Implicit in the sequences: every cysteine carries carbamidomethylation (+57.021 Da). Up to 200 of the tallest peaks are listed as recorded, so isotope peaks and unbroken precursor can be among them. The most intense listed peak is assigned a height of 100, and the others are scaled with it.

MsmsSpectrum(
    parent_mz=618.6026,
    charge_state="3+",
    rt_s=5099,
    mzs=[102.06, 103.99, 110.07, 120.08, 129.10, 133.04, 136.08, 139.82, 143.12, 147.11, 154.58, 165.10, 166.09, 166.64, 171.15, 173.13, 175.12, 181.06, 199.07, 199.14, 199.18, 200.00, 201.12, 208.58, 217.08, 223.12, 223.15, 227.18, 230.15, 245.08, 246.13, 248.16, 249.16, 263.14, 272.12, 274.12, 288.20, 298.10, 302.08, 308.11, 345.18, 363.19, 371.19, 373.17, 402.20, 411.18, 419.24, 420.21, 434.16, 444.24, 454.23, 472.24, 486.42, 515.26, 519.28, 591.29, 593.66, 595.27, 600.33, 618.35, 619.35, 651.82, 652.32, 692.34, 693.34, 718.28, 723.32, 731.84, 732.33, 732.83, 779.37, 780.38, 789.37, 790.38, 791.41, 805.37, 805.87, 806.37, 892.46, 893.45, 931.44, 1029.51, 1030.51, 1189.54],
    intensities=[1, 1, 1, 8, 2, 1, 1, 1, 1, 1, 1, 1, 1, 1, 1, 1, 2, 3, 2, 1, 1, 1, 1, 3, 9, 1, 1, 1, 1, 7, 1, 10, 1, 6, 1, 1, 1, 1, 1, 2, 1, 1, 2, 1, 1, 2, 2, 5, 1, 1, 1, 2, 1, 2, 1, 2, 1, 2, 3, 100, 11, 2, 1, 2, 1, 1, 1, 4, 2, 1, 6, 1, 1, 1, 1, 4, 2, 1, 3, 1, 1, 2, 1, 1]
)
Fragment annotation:
175.12 → y1
288.20 → y2
419.24 → y3
591.29 → y5
692.34 → y6
779.37 → y7
892.46 → y8
1029.51 → y9
515.26 → y9²⁺
1189.54 → y10
595.27 → y10²⁺
651.82 → y11²⁺
731.84 → y12²⁺
805.37 → y13²⁺
245.08 → b2
718.28 → b12²⁺
723.32 → y12-NH3²⁺
217.08 → a2
173.13 → int LS-CO
201.12 → int LS
246.13 → int CL-CO
274.12 → int CL
298.10 → int CH
308.11 → int FC
411.18 → int LCH
434.16 → int CLC
102.06 → immonium E
110.07 → immonium H
120.08 → immonium F
133.04 → immonium C(cam)
652.32 → y11²⁺ iso1
693.34 → y6 iso1
732.33 → y12²⁺ iso1
732.83 → y12²⁺ iso2
780.38 → y7 iso1
805.87 → y13²⁺ iso1
806.37 → y13²⁺ iso2
1030.51 → y9 iso1
Top hit: DEFCLCHLSTGDMLR
ID confidence: 0.99
Modifications: only the fixed ones; Formula: C76H120N22O26S3; Share of listed intensity explained: 31%; Order not fixed by the main ion series: D1-E2, G11-D12

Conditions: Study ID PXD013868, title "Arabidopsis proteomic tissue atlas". The sample originates from Arabidopsis thaliana. Conditions of this sample: strain: Columbia-0; genotype: wild type. Digested with trypsin. How were the spectra acquired? On Q Exactive HF, using HCD.